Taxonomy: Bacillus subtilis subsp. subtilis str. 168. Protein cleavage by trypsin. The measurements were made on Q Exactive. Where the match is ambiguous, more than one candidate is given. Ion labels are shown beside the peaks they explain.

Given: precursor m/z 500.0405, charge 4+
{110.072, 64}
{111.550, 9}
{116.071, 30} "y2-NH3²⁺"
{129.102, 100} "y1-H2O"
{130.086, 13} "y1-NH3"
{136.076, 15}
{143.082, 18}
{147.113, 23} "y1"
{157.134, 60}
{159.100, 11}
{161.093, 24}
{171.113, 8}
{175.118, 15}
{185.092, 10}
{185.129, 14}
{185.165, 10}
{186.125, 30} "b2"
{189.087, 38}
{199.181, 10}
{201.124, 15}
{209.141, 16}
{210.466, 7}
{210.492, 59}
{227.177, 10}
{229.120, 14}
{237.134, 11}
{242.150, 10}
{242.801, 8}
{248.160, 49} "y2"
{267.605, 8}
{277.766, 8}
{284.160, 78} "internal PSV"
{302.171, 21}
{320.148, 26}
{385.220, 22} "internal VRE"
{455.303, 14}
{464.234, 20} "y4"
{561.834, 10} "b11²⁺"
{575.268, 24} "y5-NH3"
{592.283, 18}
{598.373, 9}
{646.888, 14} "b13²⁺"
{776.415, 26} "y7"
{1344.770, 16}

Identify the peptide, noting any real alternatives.
GKGIVVREPSVVALQTDTK
Confidence: near certain

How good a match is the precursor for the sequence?
The theoretical value, m/z 500.0402, yields a relative error of +0.6 ppm.

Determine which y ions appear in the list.
y1, y2, y4 and y7.